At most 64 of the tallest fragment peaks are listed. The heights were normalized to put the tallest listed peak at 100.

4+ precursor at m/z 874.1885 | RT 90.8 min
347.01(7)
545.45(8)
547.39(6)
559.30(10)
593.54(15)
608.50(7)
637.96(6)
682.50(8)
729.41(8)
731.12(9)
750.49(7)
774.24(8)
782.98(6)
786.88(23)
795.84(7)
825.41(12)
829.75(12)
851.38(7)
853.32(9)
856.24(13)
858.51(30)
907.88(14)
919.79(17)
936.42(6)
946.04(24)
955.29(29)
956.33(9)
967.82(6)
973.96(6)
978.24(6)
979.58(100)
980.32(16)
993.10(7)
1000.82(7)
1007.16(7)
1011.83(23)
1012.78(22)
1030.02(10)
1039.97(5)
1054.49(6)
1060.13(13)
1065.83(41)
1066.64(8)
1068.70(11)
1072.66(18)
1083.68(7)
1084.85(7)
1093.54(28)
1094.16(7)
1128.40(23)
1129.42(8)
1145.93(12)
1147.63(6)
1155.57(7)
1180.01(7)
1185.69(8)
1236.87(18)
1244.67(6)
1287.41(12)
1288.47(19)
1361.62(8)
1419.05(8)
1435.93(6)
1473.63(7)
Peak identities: 545.45 y5, 682.50 y6 +H, 1072.66 y9 +NEF, 1185.69 y10 +I, 593.54 y10^2, 919.79 y16^2, 955.29 y17^2 +A, 1011.83 y18^2 +I, 1093.54 y19^2 +Y, 1236.87 y22^2 +DTA, 1287.41 y23^2 +T, 858.51 y23^3, 979.58 y26^3 +TNF, 1065.83 y28^3 +C(cam)V, 559.30 b5, 774.24 b7 +TN, 1054.49 y9-H2O
Ranked matches: {"LGEC(cam)VTNFTDTAYIAHLESSVINEFHLALTK": "99%"}
Chemical formula: C156H241N39O50S
Calculated monoisotopic mass: 3492.7235 Da
Precursor mass error: +0.4 ppm
Cleavages seen: 13 of 30
Protein match: Uncharacterized protein (Tb08.5H5.480, Q57UJ2)
Organism: Trypanosoma brucei
Precursor neutral mass: 3492.725 Da

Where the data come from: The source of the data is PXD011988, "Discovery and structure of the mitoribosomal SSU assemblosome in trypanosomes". The sample material stems from Trypanosoma brucei brucei TREU927. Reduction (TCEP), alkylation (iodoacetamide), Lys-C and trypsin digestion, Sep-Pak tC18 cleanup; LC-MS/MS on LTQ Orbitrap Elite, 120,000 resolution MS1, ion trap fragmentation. Sample details: strain: TREU927; material: affinity-purified mitoribosomal small subunit assembly intermediate. Protease for the digest: trypsin. Acquisition was done on LTQ Orbitrap Elite. MS2 resolution: low (0.5 m/z tolerance).